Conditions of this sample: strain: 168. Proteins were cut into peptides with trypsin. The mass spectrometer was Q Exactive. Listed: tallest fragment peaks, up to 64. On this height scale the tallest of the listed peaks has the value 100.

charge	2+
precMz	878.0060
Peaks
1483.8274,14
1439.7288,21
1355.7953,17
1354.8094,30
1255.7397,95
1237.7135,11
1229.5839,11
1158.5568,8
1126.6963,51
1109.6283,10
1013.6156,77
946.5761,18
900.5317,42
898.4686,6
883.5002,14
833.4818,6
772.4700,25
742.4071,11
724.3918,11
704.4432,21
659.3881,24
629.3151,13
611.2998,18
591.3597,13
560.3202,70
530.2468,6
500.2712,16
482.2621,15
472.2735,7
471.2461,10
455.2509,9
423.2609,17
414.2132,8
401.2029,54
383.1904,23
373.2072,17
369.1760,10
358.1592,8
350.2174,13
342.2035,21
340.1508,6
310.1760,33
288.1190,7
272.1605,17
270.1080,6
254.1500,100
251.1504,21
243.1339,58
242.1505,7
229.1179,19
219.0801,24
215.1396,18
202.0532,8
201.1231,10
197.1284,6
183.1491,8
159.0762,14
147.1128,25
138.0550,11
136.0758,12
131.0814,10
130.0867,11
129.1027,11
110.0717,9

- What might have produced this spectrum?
  GTLEVEIIQLVHLYK
Probability: 99%

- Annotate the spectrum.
  110.07  immonium H
129.10  y1-18
130.09  y1-17
131.08  a2
136.08  immonium Y
147.11  y1
159.08  b2
197.13  int TL-18
201.12  int EV-28
215.14  int TL
229.12  int EV
242.15  int IQ
243.13  int LE
251.15  int HL
254.15  b3-18
272.16  b3
310.18  y2
340.15  int EVE-18
342.20  int LEV
350.22  int LVH
358.16  int EVE
373.21  a4
383.19  b4-18
401.20  b4
414.21  int HLY
423.26  y3
471.25  int LEVE
472.27  a5
482.26  b5-18
500.27  b5
560.32  y4
611.30  b6-18
629.32  b6
659.39  y5
724.39  b7-18
772.47  y6
883.50  y7-17
900.53  y7
1013.62  y8
1126.70  y9
1255.74  y10
1354.81  y11